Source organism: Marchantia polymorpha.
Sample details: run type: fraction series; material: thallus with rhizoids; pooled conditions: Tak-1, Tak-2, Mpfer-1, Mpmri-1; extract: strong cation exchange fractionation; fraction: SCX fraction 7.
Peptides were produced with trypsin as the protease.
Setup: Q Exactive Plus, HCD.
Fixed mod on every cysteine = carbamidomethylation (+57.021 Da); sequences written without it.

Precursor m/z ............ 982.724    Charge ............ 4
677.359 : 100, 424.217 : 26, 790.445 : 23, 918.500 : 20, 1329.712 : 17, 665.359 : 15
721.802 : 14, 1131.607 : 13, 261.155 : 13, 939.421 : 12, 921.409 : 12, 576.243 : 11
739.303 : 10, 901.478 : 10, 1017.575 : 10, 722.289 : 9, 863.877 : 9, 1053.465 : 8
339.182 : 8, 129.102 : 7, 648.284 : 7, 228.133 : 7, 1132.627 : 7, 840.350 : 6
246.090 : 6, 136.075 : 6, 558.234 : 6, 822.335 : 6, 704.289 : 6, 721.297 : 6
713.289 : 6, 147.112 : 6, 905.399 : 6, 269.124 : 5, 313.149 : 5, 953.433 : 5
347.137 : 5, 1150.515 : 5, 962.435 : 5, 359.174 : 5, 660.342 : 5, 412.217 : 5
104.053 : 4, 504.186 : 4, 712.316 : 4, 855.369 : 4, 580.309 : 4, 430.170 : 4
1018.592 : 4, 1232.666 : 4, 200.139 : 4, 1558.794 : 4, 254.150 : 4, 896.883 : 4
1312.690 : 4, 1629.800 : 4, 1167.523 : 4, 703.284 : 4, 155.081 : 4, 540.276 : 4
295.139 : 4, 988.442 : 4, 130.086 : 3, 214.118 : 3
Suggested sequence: MGGTTQYTVNNQM[Oxidation]VNATLMNIADNPTNVQLPGVYNK
Probability correct: 95%
Mods: oxidation on M13
Molecular formula: C166H267N47O57S3
Calculated mass: 3926.8601 Da
Intensity explained: 82%
Bond coverage: 20 of 35
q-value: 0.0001
Stretches of unproven order: M1-G3, T5-Q6, N11-I21, D23-N24, G32-V33
Fragment matches:
677.359 : 100 <y_6>, 424.217 : 26 <y_3>, 790.445 : 23 <y_7>, 918.500 : 20 <y_8>, 1329.712 : 17 <y_12>, 665.359 : 15 <y_12^2>
721.802 : 14 <unknown>, 1131.607 : 13 <y_10>, 261.155 : 13 <y_2>, 939.421 : 12 <b_9>, 921.409 : 12 <b_9-18>, 576.243 : 11 <b_6>
739.303 : 10 <b_7>, 901.478 : 10 <y_8-17>, 1017.575 : 10 <y_9>, 722.289 : 9 <b_7-17>, 863.877 : 9 <unknown>, 1053.465 : 8 <b_10>
339.182 : 8 <y_6^2>, 129.102 : 7 <y_1-18>, 648.284 : 7 <unknown>, 228.133 : 7 <int(NI)>, 1132.627 : 7 <unknown>, 840.350 : 6 <b_8>
246.090 : 6 <b_3>, 136.075 : 6 <immonium Y>, 558.234 : 6 <b_6-18>, 822.335 : 6 <b_8-18>, 704.289 : 6 <unknown>, 721.297 : 6 <b_7-18>
713.289 : 6 <unknown>, 147.112 : 6 <y_1>, 905.399 : 6 <unknown>, 269.124 : 5 <unknown>, 313.149 : 5 <int(NPT)>, 953.433 : 5 <unknown>
347.137 : 5 <b_4>, 1150.515 : 5 <unknown>, 962.435 : 5 <unknown>, 359.174 : 5 <int(LMN)>, 660.342 : 5 <y_6-17>, 412.217 : 5 <int(PTNV)>
104.053 : 4 <immonium M>, 504.186 : 4 <int(NNQM[Oxidation])>, 712.316 : 4 <unknown>, 855.369 : 4 <unknown>, 580.309 : 4 <y_5>, 430.170 : 4 <b_5-18>
1018.592 : 4 <unknown>, 1232.666 : 4 <y_11>, 200.139 : 4 <int(NI-28)>, 1558.794 : 4 <y_14>, 254.150 : 4 <int(PGV)>, 896.883 : 4 <unknown>
1312.690 : 4 <y_12-17>, 1629.800 : 4 <y_15>, 1167.523 : 4 <unknown>, 703.284 : 4 <unknown>, 155.081 : 4 <int(PG)>, 540.276 : 4 <int(PTNVQ)>
295.139 : 4 <int(NPT-18)>, 988.442 : 4 <unknown>, 130.086 : 3 <y_1-17>, 214.118 : 3 <int(VN)>